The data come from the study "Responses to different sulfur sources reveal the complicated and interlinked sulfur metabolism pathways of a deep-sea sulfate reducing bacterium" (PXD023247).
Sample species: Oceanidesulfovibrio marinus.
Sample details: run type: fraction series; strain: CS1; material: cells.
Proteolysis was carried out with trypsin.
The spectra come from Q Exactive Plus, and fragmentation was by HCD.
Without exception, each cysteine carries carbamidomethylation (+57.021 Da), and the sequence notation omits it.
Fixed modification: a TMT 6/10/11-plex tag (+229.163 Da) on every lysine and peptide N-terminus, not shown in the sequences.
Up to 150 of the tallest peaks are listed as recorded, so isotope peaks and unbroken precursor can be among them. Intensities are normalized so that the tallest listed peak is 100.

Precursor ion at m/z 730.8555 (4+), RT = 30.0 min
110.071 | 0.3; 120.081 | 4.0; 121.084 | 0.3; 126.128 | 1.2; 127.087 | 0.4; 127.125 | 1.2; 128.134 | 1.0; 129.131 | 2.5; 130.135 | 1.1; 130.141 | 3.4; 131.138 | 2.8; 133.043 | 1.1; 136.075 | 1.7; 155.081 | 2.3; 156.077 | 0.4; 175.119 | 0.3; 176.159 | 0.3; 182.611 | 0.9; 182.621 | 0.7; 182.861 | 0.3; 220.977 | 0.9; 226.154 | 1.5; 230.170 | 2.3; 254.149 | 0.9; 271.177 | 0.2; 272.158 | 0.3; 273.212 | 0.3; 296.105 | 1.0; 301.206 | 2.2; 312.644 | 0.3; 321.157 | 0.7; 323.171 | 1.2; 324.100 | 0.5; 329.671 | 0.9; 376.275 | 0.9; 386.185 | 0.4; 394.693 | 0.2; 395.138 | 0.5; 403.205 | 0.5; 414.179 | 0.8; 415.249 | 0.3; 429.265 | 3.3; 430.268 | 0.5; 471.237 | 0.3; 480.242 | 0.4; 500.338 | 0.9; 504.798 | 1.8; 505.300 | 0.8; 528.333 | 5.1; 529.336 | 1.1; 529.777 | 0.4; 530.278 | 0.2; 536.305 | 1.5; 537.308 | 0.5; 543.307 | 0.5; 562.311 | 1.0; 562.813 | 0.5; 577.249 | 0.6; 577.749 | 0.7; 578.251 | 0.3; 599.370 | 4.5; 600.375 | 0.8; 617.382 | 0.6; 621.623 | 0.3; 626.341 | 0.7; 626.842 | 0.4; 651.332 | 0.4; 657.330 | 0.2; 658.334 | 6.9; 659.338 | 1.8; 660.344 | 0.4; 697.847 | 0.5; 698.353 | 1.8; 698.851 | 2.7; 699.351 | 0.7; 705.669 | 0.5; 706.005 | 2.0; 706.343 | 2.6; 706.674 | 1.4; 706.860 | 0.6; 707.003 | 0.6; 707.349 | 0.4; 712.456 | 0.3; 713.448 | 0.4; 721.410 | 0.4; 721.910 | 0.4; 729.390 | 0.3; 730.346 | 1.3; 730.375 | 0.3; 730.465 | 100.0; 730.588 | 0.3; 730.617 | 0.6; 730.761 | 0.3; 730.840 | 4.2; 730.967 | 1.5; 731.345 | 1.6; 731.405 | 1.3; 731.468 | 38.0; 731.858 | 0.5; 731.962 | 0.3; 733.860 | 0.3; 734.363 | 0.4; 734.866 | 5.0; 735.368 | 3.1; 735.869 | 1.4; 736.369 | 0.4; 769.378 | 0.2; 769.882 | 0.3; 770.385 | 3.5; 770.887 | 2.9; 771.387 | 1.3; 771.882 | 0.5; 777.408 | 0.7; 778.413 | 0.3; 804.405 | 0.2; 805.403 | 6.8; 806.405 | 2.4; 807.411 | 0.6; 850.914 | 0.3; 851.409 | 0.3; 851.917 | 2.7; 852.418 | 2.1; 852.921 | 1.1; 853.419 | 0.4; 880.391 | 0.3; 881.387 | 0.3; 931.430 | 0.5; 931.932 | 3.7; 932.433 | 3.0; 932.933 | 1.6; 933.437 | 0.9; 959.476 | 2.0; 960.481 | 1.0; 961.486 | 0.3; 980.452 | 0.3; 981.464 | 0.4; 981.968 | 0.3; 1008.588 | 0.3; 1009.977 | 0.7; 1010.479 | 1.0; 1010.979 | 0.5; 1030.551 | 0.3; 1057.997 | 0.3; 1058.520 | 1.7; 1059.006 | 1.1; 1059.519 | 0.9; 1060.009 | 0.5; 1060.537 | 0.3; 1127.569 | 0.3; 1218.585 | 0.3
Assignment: ANQDFPGVCYAGCQDKDCK
Chance of being right: 99%
Formula: C115[13C]12H197N30[15N]3O39S3
Calculated monoisotopic mass: 2919.3922 Da
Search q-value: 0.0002
Protein's organism: Oceanidesulfovibrio marinus
Measured neutral mass: 2919.393 Da
Residues the ladder does not order: none
Marked peaks:
y1: 376.28
y2: 536.31
y3: 651.33
y4: 1008.59
y4^2+: 504.80
y5^2+: 562.31
y6^2+: 626.34
y7^3+: 471.24
y8^2+: 734.87
y9^2+: 770.39
y10^2+: 851.92
y11^2+: 931.93
y11^3+: 621.62
y12^2+: 981.46
y13^2+: 1009.98
y14^3+: 706.01
b1: 301.21
b2: 415.25
b3: 543.31
b4: 658.33
b5: 805.40
b7: 959.48
b9: 1218.59
y7-17^2+: 697.85
a1: 273.21
a5: 777.41
internal PG-28: 127.09
internal PG: 155.08
internal PGV: 254.15
internal CY-28: 296.11
internal CY: 324.10
internal CYA: 395.14
internal PGVC: 414.18
imm(F): 120.08
imm(C(cam)): 133.04
imm(Y): 136.08
intact tag: 230.17
tag reporter: 126.13
tag reporter: 127.13
tag reporter: 128.13
tag reporter: 129.13
tag reporter: 130.14
tag reporter: 130.14
tag reporter: 131.14
imm(F) isotope: 121.08
y4^2+ isotope: 505.30
y2 isotope: 537.31
y5^2+ isotope: 562.81
y6^2+ isotope: 626.84
b4 isotope: 659.34
b4 2nd isotope: 660.34
y14^3+ isotope: 706.34
y14^3+ 2nd isotope: 706.67
y14^3+ 3rd isotope: 707.00
y8^2+ isotope: 735.37
y8^2+ 2nd isotope: 735.87
y8^2+ 3rd isotope: 736.37
y9^2+ isotope: 770.89
y9^2+ 2nd isotope: 771.39
a5 isotope: 778.41
b5 isotope: 806.41
b5 2nd isotope: 807.41
y10^2+ isotope: 852.42
y10^2+ 2nd isotope: 852.92
y10^2+ 3rd isotope: 853.42
y11^2+ isotope: 932.43
y11^2+ 2nd isotope: 932.93
y11^2+ 3rd isotope: 933.44
b7 isotope: 960.48
b7 2nd isotope: 961.49
y12^2+ isotope: 981.97
y13^2+ isotope: 1010.48
y13^2+ 2nd isotope: 1010.98